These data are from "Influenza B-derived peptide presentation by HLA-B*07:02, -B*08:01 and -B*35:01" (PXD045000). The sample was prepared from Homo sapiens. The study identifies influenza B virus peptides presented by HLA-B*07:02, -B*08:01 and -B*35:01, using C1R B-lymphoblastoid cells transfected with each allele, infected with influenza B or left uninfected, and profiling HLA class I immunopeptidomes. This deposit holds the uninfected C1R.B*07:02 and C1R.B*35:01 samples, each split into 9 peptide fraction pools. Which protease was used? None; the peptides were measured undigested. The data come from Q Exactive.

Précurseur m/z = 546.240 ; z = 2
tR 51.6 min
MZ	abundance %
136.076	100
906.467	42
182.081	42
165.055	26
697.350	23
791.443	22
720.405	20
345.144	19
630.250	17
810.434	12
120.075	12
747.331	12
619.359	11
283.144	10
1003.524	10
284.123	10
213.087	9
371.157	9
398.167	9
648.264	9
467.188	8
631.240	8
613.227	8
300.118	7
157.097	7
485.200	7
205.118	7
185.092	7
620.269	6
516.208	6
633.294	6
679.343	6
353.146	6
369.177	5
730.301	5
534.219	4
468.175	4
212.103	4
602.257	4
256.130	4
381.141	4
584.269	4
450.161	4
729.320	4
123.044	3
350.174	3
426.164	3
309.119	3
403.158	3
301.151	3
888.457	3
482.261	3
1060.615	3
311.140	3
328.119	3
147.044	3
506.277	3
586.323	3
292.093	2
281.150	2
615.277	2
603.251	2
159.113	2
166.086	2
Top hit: NPDASYVYY, 99%
Modified residues: none
Molecular formula: C51H66N10O17
Calculated mass: 1090.4607 Da
Intensity explained: 49%
Bond coverage: 6 of 8
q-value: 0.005
Protein's organism: Homo sapiens
Explained peaks: y1 = 182.081; y2 = 345.144; b2 = 212.103; b4 = 398.167; b5 = 485.200; b6 = 648.264; b7 = 747.331; b3-H2O = 309.119; b4-NH3 = 381.141; b5-H2O = 467.188; b5-NH3 = 468.175; b6-H2O = 630.250; b6-NH3 = 631.240; b7-H2O = 729.320; b7-NH3 = 730.301; a6 = 620.269; int(PD-CO) = 185.092; int(PD) = 213.087; int(PDA) = 284.123; int(SYV) = 350.174; int(PDAS) = 371.157; int(PDASY) = 534.219; imm. Y = 136.076